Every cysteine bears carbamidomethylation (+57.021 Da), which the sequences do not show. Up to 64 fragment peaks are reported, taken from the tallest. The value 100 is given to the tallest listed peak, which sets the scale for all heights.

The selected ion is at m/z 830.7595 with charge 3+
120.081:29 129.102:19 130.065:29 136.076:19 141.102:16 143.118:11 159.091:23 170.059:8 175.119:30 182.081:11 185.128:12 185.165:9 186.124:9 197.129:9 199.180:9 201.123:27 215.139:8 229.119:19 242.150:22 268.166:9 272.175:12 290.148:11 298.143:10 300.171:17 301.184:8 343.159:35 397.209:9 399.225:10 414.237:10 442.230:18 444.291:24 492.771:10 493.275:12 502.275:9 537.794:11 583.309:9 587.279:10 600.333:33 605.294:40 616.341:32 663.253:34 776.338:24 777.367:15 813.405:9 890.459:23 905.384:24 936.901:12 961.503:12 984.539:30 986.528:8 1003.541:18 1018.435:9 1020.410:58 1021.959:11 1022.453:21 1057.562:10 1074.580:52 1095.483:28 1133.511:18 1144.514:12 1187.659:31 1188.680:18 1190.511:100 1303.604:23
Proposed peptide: YKELQDIIAILGLDELS[Formyl]EEDR
Est. probability: 0.85
Error: +1.2 ppm; Intensity explained: 48%; Cleavages seen: 12 of 20; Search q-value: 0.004; Protein's organism: Arabidopsis thaliana; Precursor neutral mass: 2489.257 Da; Order taken from the database: Y1-D6, G12-L13, S17-E19
Ions assigned: y1 (175.119), y2 (290.148), y5 (663.253), y6 (776.338), y7 (905.384), y8 (1020.410), y10 (1190.511), y11 (1303.604), b6 (777.367), b7 (890.459), b8 (1003.541), b8(2+) (502.275), b9 (1074.580), b9(2+) (537.794), b10 (1187.659), b8-NH3 (986.528), b8-H2O(2+) (493.275), b9-NH3 (1057.562), int. IA (185.128), int. DI-CO (201.123), int. DI (229.119), int. LQ (242.150), int. LGLD (399.225), Y immonium (136.076)

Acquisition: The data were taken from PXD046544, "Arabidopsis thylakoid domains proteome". This one is from Arabidopsis thaliana. The sample: strain: Col-0; genotype: wild type; material: thylakoid stroma lamellae fraction. Cleaved with trypsin. How were the spectra acquired? On Q Exactive, using HCD.